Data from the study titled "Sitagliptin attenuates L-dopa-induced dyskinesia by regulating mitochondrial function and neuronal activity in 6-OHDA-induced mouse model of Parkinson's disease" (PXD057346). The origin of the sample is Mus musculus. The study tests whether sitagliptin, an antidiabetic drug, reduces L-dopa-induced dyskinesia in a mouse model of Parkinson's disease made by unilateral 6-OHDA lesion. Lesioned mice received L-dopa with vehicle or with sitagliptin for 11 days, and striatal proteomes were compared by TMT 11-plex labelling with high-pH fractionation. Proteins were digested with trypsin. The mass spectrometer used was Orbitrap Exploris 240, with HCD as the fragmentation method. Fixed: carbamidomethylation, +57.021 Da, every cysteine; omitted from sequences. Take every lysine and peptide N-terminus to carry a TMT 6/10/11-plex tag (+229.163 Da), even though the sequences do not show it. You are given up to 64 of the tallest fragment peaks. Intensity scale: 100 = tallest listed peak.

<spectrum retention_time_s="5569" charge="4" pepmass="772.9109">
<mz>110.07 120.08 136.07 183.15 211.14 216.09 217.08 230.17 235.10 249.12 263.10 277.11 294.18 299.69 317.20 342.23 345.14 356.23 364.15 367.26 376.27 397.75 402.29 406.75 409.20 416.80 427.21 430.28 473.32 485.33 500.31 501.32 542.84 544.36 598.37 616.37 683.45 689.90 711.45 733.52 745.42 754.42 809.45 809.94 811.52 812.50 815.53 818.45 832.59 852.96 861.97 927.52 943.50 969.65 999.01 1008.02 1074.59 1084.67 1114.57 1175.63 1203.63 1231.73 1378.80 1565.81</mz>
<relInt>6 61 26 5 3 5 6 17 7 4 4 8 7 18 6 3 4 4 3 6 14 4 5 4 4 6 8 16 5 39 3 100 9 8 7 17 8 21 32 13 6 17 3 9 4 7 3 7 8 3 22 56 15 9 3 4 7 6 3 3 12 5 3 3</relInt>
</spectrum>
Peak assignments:
  376.27 y1 +K
  733.52 y2 +K
  367.26 y2 2+
  832.59 y3 +V
  416.80 y3 2+
  969.65 y4 +H
  485.33 y4 2+
  1084.67 y5 +D
  542.84 y5 2+
  1231.73 y6 +F
  616.37 y6 2+
  1378.80 y7 +F
  689.90 y7 2+
  754.42 y8 2+ +E
  818.45 y9 2+ +Q
  861.97 y10 2+ +S
  943.50 y11 2+ +Y
  1008.02 y12 2+ +E
  317.20 b1 +S
  430.28 b2 +I
  501.32 b3 +A
  598.37 b4 +P
  711.45 b5 +I
  812.50 b6 +T
  927.52 b7 +D
  1074.59 b8 +F
  1203.63 b9 +E
  745.42 y8-H2O 2+
  809.45 y9-H2O 2+
  809.94 y9-NH3 2+
  852.96 y10-H2O 2+
  999.01 y12-H2O 2+
  402.29 a2
  473.32 a3
  683.45 a5
  1175.63 a9
  183.15 int. PI-CO
  211.14 int. PI
  216.09 int. SQ
  217.08 int. TD
  235.10 int. DF-CO
  249.12 int. FE-CO
  263.10 int. DF
  277.11 int. FE
  345.14 int. SQE
  364.15 int. TDF
  427.21 int. PITD
  110.07 imm. H
  120.08 imm. F
  136.07 imm. Y
  230.17 cleaved tag
Candidate: SIAPITDFEYSQEFFDHVKK
Est. probability: 99%
PTMs: only the fixed ones
Molecular formula: C136[13C]12H221N28[15N]3O40
Precursor error: -12.3 ppm
Bonds covered: 19 of 19
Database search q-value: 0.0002
Organism: Mus musculus
Order taken from the database: none